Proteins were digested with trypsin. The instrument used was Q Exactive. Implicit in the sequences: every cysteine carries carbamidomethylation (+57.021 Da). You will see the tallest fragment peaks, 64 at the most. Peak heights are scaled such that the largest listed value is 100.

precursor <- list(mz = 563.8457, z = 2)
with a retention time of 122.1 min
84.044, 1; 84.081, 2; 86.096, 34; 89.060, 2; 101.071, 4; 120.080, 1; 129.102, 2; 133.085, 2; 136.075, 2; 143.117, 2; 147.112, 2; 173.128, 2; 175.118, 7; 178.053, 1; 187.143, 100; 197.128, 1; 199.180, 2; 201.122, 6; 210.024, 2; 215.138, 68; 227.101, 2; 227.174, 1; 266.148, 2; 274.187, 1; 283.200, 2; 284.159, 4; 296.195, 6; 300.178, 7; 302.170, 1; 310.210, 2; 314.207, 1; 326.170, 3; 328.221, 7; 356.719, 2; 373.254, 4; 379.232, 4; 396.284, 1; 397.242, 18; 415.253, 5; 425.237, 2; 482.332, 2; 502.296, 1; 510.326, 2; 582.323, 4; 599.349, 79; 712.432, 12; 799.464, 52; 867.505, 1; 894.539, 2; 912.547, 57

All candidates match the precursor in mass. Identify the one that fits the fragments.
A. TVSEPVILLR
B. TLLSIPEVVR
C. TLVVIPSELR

B; TLLSIPEVVR. Matching b and y ions: 2 for A, 13 for B and 4 for C.

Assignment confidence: 0.99
What each peak is:
* 84.044 = immonium E-H2O
* 86.096 = immonium L/I
* 173.128 = internal LS-CO
* 175.118 = y1
* 187.143 = a2
* 197.128 = b2-H2O
* 199.180 = internal LL-CO
* 201.122 = internal LS
* 215.138 = b2
* 227.101 = internal PE
* 227.174 = internal LL
* 274.187 = y2
* 296.195 = internal LLS-H2O
* 300.178 = y5²⁺
* 310.210 = b3-H2O
* 314.207 = internal LLS
* 326.170 = internal PEV
* 328.221 = b3
* 356.719 = y6²⁺
* 373.254 = y3
* 397.242 = b4-H2O
* 415.253 = b4
* 425.237 = internal PEVV
* 502.296 = y4
* 510.326 = b5-H2O
* 582.323 = y5-NH3
* 599.349 = y5
* 712.432 = y6
* 799.464 = y7
* 894.539 = y8-H2O
* 912.547 = y8